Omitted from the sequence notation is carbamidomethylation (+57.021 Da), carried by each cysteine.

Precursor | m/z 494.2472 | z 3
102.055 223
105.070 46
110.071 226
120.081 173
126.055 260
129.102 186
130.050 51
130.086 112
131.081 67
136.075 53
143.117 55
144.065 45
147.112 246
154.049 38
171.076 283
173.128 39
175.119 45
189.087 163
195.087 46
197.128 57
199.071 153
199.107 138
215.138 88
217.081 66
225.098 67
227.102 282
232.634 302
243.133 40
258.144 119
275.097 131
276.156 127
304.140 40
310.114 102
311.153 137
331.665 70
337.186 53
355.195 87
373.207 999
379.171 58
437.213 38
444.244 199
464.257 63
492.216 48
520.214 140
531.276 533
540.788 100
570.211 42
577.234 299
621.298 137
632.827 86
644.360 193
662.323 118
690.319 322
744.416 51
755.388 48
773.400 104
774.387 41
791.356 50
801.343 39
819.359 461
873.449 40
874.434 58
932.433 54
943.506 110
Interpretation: ESPSHGLELSAPEK
Certainty: 0.99
Close rivals: nothing close
Elemental formula: C63H101N17O24
Calculated monoisotopic mass: 1479.7205 Da
Mass error: -0.5 ppm
Backbone bonds with an ion: 10 of 13
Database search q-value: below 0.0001
Species: Mus musculus
Neutral mass: 1479.720 Da
Order not shown by the fragments: E1-S2, P3-S4, G6-L7
Identified fragments:
| m/z | ion |
|---|---|
| 147.112 | y1 |
| 276.156 | y2 |
| 373.207 | y3 |
| 444.244 | y4 |
| 531.276 | y5 |
| 644.360 | y6 |
| 773.400 | y7 |
| 943.506 | y9 |
| 540.788 | y10²⁺ |
| 632.827 | y12²⁺ |
| 217.081 | b2 |
| 129.102 | y1-H2O |
| 130.086 | y1-NH3 |
| 258.144 | y2-H2O |
| 355.195 | y3-H2O |
| 755.388 | y7-H2O |
| 199.071 | b2-H2O |
| 520.214 | b5-H2O |
| 577.234 | b6-H2O |
| 690.319 | b7-H2O |
| 819.359 | b8-H2O |
| 102.055 | a1 |
| 189.087 | a2 |
| 195.087 | HG internal |
| 199.107 | PE-CO internal |
| 215.138 | LE-CO internal |
| 225.098 | SH internal |
| 227.102 | PE internal |
| 243.133 | LE internal |
| 379.171 | PSHG internal |
| 437.213 | HGLE internal |
| 621.298 | PSHGLE internal |
| 110.071 | Imm-H |

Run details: Taxonomy: Mus musculus. The sample: genotype: wild type. enzyme=trypsin. Fragmentation: HCD; instrument: Q Exactive Plus.